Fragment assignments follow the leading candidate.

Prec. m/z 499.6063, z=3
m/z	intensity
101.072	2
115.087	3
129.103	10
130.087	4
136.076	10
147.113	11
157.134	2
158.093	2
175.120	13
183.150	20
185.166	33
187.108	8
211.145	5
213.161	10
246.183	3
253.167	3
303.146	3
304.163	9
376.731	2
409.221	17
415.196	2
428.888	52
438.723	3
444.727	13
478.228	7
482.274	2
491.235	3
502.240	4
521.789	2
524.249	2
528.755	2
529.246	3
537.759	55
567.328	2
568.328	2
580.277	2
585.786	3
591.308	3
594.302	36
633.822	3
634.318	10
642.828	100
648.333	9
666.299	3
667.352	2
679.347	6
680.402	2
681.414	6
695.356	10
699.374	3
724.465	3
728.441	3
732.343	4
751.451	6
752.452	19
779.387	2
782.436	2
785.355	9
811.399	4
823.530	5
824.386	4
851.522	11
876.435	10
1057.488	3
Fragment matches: y1 +R 175.12 | y3 +YA 409.22 | y4 +S[Formyl] 524.25 | y6 +HA 732.34 | y7++ +R 444.73 | y8++ +D 502.24 | y9++ +A 537.76 | y10++ +I 594.30 | y11++ +P 642.83 | y11+++ 428.89 | y12++ +L 699.37 | b2 +VL 213.16 | y1-NH3 158.09 | y9-NH3 1057.49 | y9-H2O++ 528.76 | y9-NH3++ 529.25 | y10-NH3++ 585.79 | y11-H2O++ 633.82 | y11-NH3++ 634.32 | a2 185.17 | int(LP-CO) 183.15 | int(LP) 211.15 | Imm-Y 136.08
Call: VLPIADRHAS[Formyl]YAR
Est. probability: 0.90
PTMs: formylation on S10; Formula: C66H105N21O19; Theoretical neutral mass: 1495.7896 Da; Precursor error: +5.0 ppm; Share of listed intensity explained: 67%; Backbone bonds with an ion: 10 of 12; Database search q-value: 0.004; Source protein: Threonine--tRNA ligase (thrS, A0A1M6F7E6); Location: 542-554; Neutral mass: 1495.797 Da

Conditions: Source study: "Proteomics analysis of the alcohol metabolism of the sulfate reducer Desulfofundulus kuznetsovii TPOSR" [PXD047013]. The sample was obtained from Desulfofundulus sp. TPOSR. Recorded for this sample: strain: TPOSR (DSM 110707); genome: GCF_011393055.1; material: cells; treatment: lactate (20 mM) as electron donor; time: mid-exponential phase. The protein sample was treated with trypsin for digestion. Instrument = Orbitrap Exploris 480; fragmentation = HCD.